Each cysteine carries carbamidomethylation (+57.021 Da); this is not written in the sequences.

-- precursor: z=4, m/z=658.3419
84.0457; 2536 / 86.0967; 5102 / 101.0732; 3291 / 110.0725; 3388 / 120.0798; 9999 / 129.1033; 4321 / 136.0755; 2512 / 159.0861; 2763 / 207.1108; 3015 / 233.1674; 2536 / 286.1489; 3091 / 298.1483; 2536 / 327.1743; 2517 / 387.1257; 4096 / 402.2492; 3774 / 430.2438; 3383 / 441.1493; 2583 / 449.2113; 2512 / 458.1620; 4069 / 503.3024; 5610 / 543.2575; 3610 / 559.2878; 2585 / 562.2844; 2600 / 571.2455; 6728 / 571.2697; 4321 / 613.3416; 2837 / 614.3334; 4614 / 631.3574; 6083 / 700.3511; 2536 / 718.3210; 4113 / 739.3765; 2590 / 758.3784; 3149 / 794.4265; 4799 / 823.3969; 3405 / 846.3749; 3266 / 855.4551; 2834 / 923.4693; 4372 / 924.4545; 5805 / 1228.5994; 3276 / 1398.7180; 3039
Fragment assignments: y3 = 402.2492; y4 = 503.3024; y5 = 631.3574; y6 = 794.4265; y7 = 923.4693; b13 = 1398.7180; y2-NH3 = 286.1489; y5-H2O = 613.3416; y5-NH3 = 614.3334; b8-H2O = 739.3765; imm E-H2O = 84.0457; imm L/I = 86.0967; imm Q = 101.0732; imm H = 110.0725; imm Y = 136.0755
Peptide: LGLGDSVDLHVYEIPVEYQTVQR, probability 90%
Mods: none; Formula: C118H184N30O38; Theoretical neutral mass: 2629.3388 Da; Mass error: -0.1 ppm; Matched intensity: 38%; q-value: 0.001; Residues the ladder does not order: L1-E13, I14-V16, V21-R23

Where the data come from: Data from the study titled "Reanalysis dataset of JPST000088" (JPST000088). Source species: Homo sapiens. Human dermal fibroblast proteome digested, analysed without prefractionation on a two-meter-long monolithic silica C18 capillary column coupled to a TripleTOF 5600; searched with ProteinPilot, X!Tandem and Comet at 1% FDR. Protease used: trypsin. Acquired on TripleTOF 5600.